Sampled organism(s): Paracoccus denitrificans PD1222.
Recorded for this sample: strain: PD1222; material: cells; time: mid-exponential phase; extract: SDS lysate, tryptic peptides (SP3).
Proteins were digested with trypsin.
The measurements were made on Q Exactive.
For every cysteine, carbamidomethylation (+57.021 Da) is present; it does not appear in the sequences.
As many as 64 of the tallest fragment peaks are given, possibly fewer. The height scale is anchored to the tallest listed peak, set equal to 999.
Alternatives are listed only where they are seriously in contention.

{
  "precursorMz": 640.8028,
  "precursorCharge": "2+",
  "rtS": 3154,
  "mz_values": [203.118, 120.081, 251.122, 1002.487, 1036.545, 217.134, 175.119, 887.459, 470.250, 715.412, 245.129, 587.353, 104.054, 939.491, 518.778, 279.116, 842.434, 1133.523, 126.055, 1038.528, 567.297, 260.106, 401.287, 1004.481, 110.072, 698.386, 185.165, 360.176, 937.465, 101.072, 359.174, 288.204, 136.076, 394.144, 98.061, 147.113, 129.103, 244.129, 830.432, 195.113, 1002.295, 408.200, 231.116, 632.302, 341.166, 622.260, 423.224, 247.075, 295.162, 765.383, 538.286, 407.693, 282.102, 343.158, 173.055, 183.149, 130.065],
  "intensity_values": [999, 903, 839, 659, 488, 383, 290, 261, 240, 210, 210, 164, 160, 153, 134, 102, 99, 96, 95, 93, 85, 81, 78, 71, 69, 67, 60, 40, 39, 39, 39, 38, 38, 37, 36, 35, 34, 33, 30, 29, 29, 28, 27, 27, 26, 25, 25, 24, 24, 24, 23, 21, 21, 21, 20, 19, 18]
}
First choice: FMDGDQGEILR (99%)
PTMs: none
Elemental formula: C54H85N15O19S
Matched intensity: 50%
Cleavages seen: 9 of 10
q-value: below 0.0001
Source protein: Glutathione S-transferase, N-terminal domain (Pden_2869, A1B609)
Position in protein: 81-91
Neutral mass: 1279.591 Da
Order not shown by the fragments: G7-E8
Identified fragments:
mz,ion
101.072,immonium Q
104.054,immonium M
120.081,immonium F
173.055,int. DG
175.119,y1
247.075,int. MD
251.122,a2
279.116,b2
288.204,y2
394.144,b3
401.287,y3
587.353,y5
698.386,y6-NH3
715.412,y6
830.432,y7
887.459,y8
1002.487,y9
1133.523,y10
Further peaks fit a co-eluting peptide: FPPPPLAEQER (2+), giving b2 245.129, y5 632.302, y7 842.434, y8 939.491, y9 1036.545